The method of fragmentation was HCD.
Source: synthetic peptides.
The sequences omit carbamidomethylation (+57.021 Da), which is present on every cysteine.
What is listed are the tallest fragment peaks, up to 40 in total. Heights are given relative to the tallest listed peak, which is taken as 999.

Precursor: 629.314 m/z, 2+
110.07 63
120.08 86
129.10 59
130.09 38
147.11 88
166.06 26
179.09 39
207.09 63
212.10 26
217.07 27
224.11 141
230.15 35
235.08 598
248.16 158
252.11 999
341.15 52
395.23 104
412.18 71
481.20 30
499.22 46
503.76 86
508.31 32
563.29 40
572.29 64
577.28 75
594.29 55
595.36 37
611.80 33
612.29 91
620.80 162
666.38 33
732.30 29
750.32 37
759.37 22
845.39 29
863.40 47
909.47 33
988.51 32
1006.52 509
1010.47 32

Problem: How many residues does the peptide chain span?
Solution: Residues: 11.

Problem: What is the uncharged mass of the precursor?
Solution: The m/z less the proton mass (1.00728), all multiplied by 2, is 1256.613 Da.

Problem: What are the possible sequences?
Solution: {"NHPNEASIFTK": 0.99}

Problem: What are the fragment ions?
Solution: b2 252.11 | b2-17 235.08 | y9 1006.52 | precursor-17^2 620.80 | y2 248.16 | a2 224.11 | y3 395.23 | y1 147.11 | F immonium 120.08 | y9^2 503.76 | int PNEA 412.18 | y10^2 572.29 | H immonium 110.07 | y1-18 129.10 | int PNE 341.15 | b8 863.40 | int PNEAS 499.22 | y10-18^2 563.29 | y1-17 130.09 | b7 750.32 | y2-18 230.15 | y6 666.38 | y8 909.47 | y4 508.31 | y9-18 988.51 | b9 1010.47 | b8-18 845.39 | b7-18 732.30 | int PN 212.10

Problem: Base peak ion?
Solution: mz=252.11; ion=b2; description=the first 2 residues (NH), charge 1+

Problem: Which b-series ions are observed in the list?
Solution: b2, b7, b8 and b9.

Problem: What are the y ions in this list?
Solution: y1, y2, y3, y4, y6, y8, y9 and y10.